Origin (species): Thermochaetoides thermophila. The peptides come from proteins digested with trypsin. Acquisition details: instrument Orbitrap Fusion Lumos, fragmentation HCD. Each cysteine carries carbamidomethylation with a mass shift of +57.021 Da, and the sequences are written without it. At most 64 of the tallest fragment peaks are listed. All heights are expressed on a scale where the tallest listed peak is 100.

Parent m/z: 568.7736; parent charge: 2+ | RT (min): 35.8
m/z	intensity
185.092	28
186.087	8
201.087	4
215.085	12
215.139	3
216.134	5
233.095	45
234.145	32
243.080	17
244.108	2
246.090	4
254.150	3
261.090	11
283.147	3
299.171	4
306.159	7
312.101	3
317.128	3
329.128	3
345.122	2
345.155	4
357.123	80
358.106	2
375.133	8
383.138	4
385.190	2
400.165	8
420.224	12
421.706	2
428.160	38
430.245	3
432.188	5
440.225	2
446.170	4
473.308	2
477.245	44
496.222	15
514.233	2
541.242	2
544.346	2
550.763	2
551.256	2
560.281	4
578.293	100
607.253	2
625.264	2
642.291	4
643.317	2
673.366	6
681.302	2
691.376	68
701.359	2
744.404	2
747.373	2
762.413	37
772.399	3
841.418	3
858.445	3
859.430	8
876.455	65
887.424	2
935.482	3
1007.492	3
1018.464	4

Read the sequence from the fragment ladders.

For precursor m/z 568.7736 and charge 2+: neutral mass 1135.533 Da.

Take water plus a proton (19.018) as the start and read the y series from the C-terminus:
y2 234.145: +215.127 = a gap (could be K + S, in either order)
y3 420.224: +186.079 = W
y4 477.245: +57.021 = G
y5 578.293: +101.048 = T
y6 691.376: +113.083 = L/I
y7 762.413: +71.037 = A
y8 876.455: +114.042 = N
y9 1007.492: +131.037 = M
How far from the last y ion to MH+? 129.05 = E

Starting from a proton (1.007), the b series reads from the N-terminus:
b2 261.090: +260.083 = a gap (could be E + M, in either order)
b3 375.133: +114.043 = N
b4 446.170: +71.037 = A

What the steps support is EMNALTGW[gap 215.127]; they leave the rest open. Each L may be isoleucine.

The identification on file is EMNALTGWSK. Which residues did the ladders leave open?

SK accounts for the 215.127 gap (calc. 215.127).
Calculated mass 1135.533 Da; observed 1135.533 Da.

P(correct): 0.99
Annotated peaks: 186.087 [int. NA], 215.139 [int. LT], 216.134 [y2-18], 233.095 [a2], 234.145 [y2], 243.080 [b2-18], 244.108 [int. GW], 246.090 [int. MN], 261.090 [b2], 299.171 [int. NAL], 317.128 [int. MNA], 345.155 [int. TGW], 357.123 [b3-18], 358.106 [b3-17], 375.133 [b3], 420.224 [y3], 428.160 [b4-18], 432.188 [int. TGWS], 446.170 [b4], 477.245 [y4], 541.242 [b5-18], 560.281 [y5-18], 578.293 [y5], 642.291 [b6-18], 673.366 [y6-18], 691.376 [y6], 744.404 [y7-18], 762.413 [y7], 858.445 [y8-18], 859.430 [y8-17], 876.455 [y8], 1007.492 [y9]